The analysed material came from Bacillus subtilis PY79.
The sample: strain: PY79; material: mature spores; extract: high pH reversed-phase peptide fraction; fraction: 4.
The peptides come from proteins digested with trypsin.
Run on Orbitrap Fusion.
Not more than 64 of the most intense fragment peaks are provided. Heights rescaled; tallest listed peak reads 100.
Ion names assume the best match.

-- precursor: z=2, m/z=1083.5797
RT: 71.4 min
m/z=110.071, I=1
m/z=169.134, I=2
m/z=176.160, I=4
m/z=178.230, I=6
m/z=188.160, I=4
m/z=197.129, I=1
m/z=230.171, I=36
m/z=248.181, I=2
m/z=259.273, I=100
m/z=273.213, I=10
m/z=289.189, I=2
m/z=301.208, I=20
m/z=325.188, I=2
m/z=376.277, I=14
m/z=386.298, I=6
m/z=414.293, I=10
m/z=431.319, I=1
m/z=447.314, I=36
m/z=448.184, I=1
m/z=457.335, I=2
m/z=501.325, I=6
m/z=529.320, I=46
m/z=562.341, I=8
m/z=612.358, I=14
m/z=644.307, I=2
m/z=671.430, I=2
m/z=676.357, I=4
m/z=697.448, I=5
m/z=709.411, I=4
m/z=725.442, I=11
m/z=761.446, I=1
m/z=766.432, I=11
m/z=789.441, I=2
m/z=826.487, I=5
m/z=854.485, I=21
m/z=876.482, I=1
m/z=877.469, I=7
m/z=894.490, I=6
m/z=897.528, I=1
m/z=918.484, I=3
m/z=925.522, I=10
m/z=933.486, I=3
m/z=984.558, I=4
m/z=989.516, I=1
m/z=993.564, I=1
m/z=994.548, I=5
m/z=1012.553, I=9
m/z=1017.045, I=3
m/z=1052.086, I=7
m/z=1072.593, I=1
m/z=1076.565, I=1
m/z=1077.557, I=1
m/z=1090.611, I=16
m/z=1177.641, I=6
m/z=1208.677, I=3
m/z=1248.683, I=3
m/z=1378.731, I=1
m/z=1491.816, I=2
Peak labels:
* 376.277 = y1
* 447.314 = y2
* 562.341 = y3
* 709.411 = y4
* 766.432 = y5
* 894.490 = y6
* 993.564 = y7
* 1090.611 = y8
* 1177.641 = y9
* 1248.683 = y10
* 933.486 = y15^2
* 301.208 = b1
* 414.293 = b2
* 529.320 = b3
* 676.357 = b4
* 789.441 = b5
* 918.484 = b6
* 989.516 = b7
* 876.482 = y6-H2O
* 877.469 = y6-NH3
* 1072.593 = y8-H2O
* 612.358 = b4-CH4SO
* 725.442 = b5-CH4SO
* 854.485 = b6-CH4SO
* 925.522 = b7-CH4SO
* 1012.553 = b8-CH4SO
* 1208.677 = b10-CH4SO
* 273.213 = a1
* 386.298 = a2
* 501.325 = a3
* 761.446 = a5
* 169.134 = internal PV-CO
* 197.129 = internal PV
* 325.188 = internal PVQ
* 448.184 = internal QGFD
* 644.307 = internal PVQGFD
* 230.171 = whole tag
Possible peptides:
  [+229.1629]-ALDM[+15.9949]LEASPVQGFDAK[+229.1629] 0.99
Modified residues: a TMT 6/10/11-plex tag on the N-terminus, oxidation on M4 and a TMT 6/10/11-plex tag on K16; Calculated mass: 2165.1444 Da; Explained intensity: 68%; Bond coverage: 15 of 15; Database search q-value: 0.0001; Neutral mass: 2165.145 Da; Residues whose order the peaks leave open: none